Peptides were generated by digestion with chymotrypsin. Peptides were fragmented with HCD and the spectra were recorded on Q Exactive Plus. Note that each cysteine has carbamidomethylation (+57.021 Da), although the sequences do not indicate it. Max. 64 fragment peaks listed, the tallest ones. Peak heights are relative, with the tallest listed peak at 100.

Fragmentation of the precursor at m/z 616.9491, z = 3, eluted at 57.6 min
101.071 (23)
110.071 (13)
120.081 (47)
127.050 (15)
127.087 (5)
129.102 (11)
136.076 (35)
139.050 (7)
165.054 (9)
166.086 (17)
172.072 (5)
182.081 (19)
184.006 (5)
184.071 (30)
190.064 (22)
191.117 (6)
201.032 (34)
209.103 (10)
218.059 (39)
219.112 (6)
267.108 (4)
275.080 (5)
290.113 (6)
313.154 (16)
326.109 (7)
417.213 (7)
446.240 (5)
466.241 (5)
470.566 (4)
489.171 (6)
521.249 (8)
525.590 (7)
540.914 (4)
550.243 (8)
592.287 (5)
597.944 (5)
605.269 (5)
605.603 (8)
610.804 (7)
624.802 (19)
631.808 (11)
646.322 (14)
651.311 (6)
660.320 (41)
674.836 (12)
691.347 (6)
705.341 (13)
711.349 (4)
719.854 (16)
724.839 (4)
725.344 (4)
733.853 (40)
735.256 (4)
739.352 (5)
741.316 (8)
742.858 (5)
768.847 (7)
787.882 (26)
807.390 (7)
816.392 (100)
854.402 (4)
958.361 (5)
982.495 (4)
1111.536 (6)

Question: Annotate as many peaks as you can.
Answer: 110.071 -> H immonium | 120.081 -> F immonium | 166.086 -> y1 | 190.064 -> a2 | 191.117 -> int AF-CO | 209.103 -> int HA | 218.059 -> b2 | 219.112 -> int AF | 267.108 -> int EH | 275.080 -> b3 | 313.154 -> y2 | 446.240 -> y7++ | 466.241 -> int KEHA | 521.249 -> y4 | 525.590 -> y13+++ | 597.944 -> y15+++ | 646.322 -> y10++ | 674.836 -> y11++ | 739.352 -> y12++ | 768.847 -> b14++ | 787.882 -> y13++ | 807.390 -> y14-H2O++ | 816.392 -> y14++ | 958.361 -> b9

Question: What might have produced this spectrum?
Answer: GCGPEGERDIKEHAFF (high)